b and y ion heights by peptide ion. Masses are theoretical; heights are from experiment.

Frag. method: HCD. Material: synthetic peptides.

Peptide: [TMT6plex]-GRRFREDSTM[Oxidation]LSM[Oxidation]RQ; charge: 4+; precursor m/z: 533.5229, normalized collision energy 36
(147.076, 8) = y1
(222.150, 5) = b2^2
(269.126, 2) = y4^2
(287.192, 1) = b1
(300.201, 4) = b3^2
(301.526, 17) = b5^3
(303.178, 3) = y2
(344.540, 10) = b6^3
(382.883, 100) = b7^3
(411.893, 5) = b8^3
(443.293, 4) = b2
(445.576, 4) = b9^3
(450.213, 4) = y3
(494.588, 21) = b10^3
(532.282, 6) = b11^3
(537.245, 18) = y4
(561.293, 4) = b12^3
(573.820, 4) = b7^2
(610.305, 4) = b13^3
(617.336, 3) = b8^2
(650.329, 15) = y5
(741.378, 2) = b10^2
(985.444, 4) = y8

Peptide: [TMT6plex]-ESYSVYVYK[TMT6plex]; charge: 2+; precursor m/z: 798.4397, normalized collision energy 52
(359.213, 100) = b1
(376.276, 25) = y1
(446.245, 92) = b2
(539.339, 14) = y2
(609.308, 60) = b3
(638.407, 3) = y3
(696.340, 71) = b4
(795.409, 9) = b5

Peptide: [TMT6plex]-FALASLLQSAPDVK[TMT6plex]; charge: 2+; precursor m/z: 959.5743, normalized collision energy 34
(376.276, 47) = y1
(377.239, 25) = b1
(448.276, 46) = b2
(475.344, 87) = y2
(561.360, 49) = b3
(590.371, 4) = y3
(632.397, 47) = b4
(687.424, 100) = y4
(719.429, 40) = b5
(758.461, 28) = y5
(832.513, 40) = b6
(845.493, 40) = y6
(945.597, 42) = b7
(973.552, 23) = y7
(1073.656, 24) = b8
(1086.636, 25) = y8
(1160.688, 16) = b9
(1199.720, 10) = y9
(1231.725, 16) = b10
(1286.752, 16) = y10
(1357.789, 11) = y11
(1443.804, 11) = b12
(1470.873, 5) = y12
(1541.910, 5) = y13
(1542.873, 5) = b13

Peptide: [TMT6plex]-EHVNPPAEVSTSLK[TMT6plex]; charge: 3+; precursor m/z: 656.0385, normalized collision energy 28
(298.174, 2) = b3^2
(339.223, 1) = y4^2
(355.195, 33) = b4^2
(359.213, 2) = b1
(376.276, 30) = y1
(403.722, 28) = b5^2
(452.248, 3) = b6^2
(487.766, 14) = b7^2
(489.360, 23) = y2
(496.272, 11) = b2
(552.288, 62) = b8^2
(576.392, 31) = y3
(580.840, 3) = y9^2
(595.340, 17) = b3
(601.822, 32) = b9^2
(629.366, 100) = y10^2
(645.338, 12) = b10^2
(677.440, 28) = y4
(686.388, 2) = y11^2
(695.862, 2) = b11^2
(709.383, 97) = b4
(739.378, 1) = b12^2
(764.472, 50) = y5
(806.436, 3) = b5
(863.540, 13) = y6
(974.526, 2) = b7
(992.583, 6) = y7
(1063.620, 4) = y8
(1103.568, 5) = b8
(1160.672, 7) = y9
(1202.637, 3) = b9
(1257.725, 2) = y10

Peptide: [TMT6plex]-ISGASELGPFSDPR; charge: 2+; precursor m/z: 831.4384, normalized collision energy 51
(175.119, 100) = y1
(272.172, 90) = y2
(343.254, 14) = b1
(430.286, 9) = b2
(487.308, 11) = b3
(558.345, 11) = b4
(645.377, 9) = b5
(774.419, 7) = b6

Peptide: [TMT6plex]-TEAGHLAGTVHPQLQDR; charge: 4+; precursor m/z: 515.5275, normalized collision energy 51
(175.119, 40) = y1
(290.146, 5) = y2
(331.218, 13) = b1
(363.193, 38) = b5^2
(378.704, 1) = y6^2
(418.204, 5) = y3
(419.735, 7) = b6^2
(455.253, 3) = b7^2
(460.260, 48) = b2
(483.764, 2) = b8^2
(531.289, 55) = y4
(588.319, 100) = b4
(659.347, 11) = y5
(725.378, 17) = b5
(756.400, 29) = y6
(838.462, 2) = b6
(893.459, 3) = y7

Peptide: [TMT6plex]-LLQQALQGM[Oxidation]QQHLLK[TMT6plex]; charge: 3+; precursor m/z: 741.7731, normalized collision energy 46
(343.254, 76) = b1
(370.255, 5) = y4^2
(376.276, 95) = y1
(456.338, 73) = b2
(489.360, 100) = y2
(584.397, 87) = b3
(602.444, 66) = y3
(712.456, 78) = b4
(739.503, 24) = y4
(783.493, 75) = b5
(867.561, 3) = y5
(896.577, 26) = b6
(995.620, 1) = y6
(1024.635, 11) = b7
(1081.657, 7) = b8

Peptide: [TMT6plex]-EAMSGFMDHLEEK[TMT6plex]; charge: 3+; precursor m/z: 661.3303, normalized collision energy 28
(359.213, 5) = b1
(374.226, 1) = y4^2
(376.276, 19) = y1
(430.250, 3) = b2
(442.756, 50) = y5^2
(500.269, 12) = y6^2
(505.318, 33) = y2
(561.290, 4) = b3
(565.789, 6) = y7^2
(618.273, 92) = b9^2
(634.361, 100) = y3
(639.323, 2) = y8^2
(648.322, 5) = b4
(667.834, 3) = y9^2
(674.815, 46) = b10^2
(705.344, 12) = b5
(711.350, 3) = y10^2
(739.336, 29) = b11^2
(747.445, 51) = y4
(776.870, 1) = y11^2
(803.858, 10) = b12^2
(812.389, 3) = y12^2
(852.412, 15) = b6
(884.504, 4) = y5
(983.453, 7) = b7
(999.531, 5) = y6
(1098.480, 38) = b8

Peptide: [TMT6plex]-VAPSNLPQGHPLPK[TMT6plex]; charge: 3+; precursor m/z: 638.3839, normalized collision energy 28
(237.168, 2) = y2^2
(329.239, 8) = b1
(342.236, 5) = y4^2
(376.276, 5) = y1
(400.276, 12) = b2
(410.766, 11) = y5^2
(439.276, 6) = y6^2
(473.328, 62) = y2
(551.832, 32) = y8^2
(584.361, 2) = b4
(586.413, 7) = y3
(608.374, 2) = y9^2
(615.843, 75) = b10^2
(664.370, 7) = b11^2
(665.396, 1) = y10^2
(683.465, 100) = y4
(698.403, 20) = b5
(720.912, 14) = b12^2
(757.438, 9) = y12^2
(792.957, 8) = y13^2
(811.488, 34) = b6
(820.524, 2) = y5
(877.546, 3) = y6
(1036.599, 5) = b8
(1093.620, 13) = b9
(1102.657, 3) = y8
(1230.679, 2) = b10

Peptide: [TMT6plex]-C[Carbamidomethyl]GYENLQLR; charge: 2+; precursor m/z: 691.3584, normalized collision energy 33
(175.119, 100) = y1
(288.203, 13) = y2
(390.201, 45) = b1
(416.262, 11) = y3
(447.222, 18) = b2
(529.346, 8) = y4
(610.286, 29) = b3
(643.389, 37) = y5
(739.328, 47) = b4
(772.431, 13) = y6
(853.371, 79) = b5
(935.495, 9) = y7
(966.455, 39) = b6
(992.516, 38) = y8
(1094.514, 33) = b7
(1207.598, 21) = b8

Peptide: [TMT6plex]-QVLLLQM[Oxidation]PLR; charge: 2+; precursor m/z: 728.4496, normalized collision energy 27
(175.119, 38) = y1
(358.229, 100) = b1
(385.256, 23) = y3
(457.297, 66) = b2
(532.291, 6) = y4
(570.381, 39) = b3
(660.350, 11) = y5
(683.465, 57) = b4
(773.434, 15) = y6
(796.549, 24) = b5
(886.518, 13) = y7
(924.608, 16) = b6
(999.602, 18) = y8
(1071.643, 13) = b7
(1098.670, 17) = y9
(1281.780, 4) = b9

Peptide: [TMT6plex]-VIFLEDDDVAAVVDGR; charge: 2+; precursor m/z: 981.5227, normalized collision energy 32
(175.119, 6) = y1
(232.140, 100) = y2
(329.239, 68) = b1
(347.167, 7) = y3
(442.323, 53) = b2
(446.236, 8) = y4
(545.304, 5) = y5
(589.391, 35) = b3
(616.341, 6) = y6
(687.378, 8) = y7
(702.475, 25) = b4
(786.447, 40) = y8
(831.518, 18) = b5
(901.474, 26) = y9
(946.545, 20) = b6
(1016.501, 25) = y10
(1061.572, 17) = b7
(1131.528, 17) = y11
(1176.599, 37) = b8
(1260.570, 22) = y12
(1275.667, 10) = b9
(1346.704, 10) = b10
(1373.654, 21) = y13
(1417.741, 11) = b11
(1516.810, 7) = b12
(1520.723, 33) = y14
(1615.878, 4) = b13
(1633.807, 31) = y15
(1730.905, 14) = b14
(1787.927, 1) = b15

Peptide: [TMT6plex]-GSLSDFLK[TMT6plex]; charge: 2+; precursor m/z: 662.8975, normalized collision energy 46
(287.192, 21) = b1
(374.224, 42) = b2
(376.276, 39) = y1
(487.308, 17) = b3
(489.360, 15) = y2
(574.340, 12) = b4
(636.428, 18) = y3
(689.367, 100) = b5
(751.455, 3) = y4
(836.435, 13) = b6
(838.487, 5) = y5
(949.519, 4) = b7
(951.571, 1) = y6

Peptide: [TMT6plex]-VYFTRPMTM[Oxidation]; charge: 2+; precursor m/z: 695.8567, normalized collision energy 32
(267.101, 27) = y2
(329.239, 100) = b1
(448.763, 58) = b5^2
(492.302, 48) = b2
(495.194, 31) = y4
(497.290, 4) = b6^2
(562.810, 11) = b7^2
(613.334, 39) = b8^2
(639.370, 52) = b3
(740.418, 35) = b4
(752.343, 8) = y6
(896.519, 14) = b5
(899.411, 12) = y7
(1062.475, 45) = y8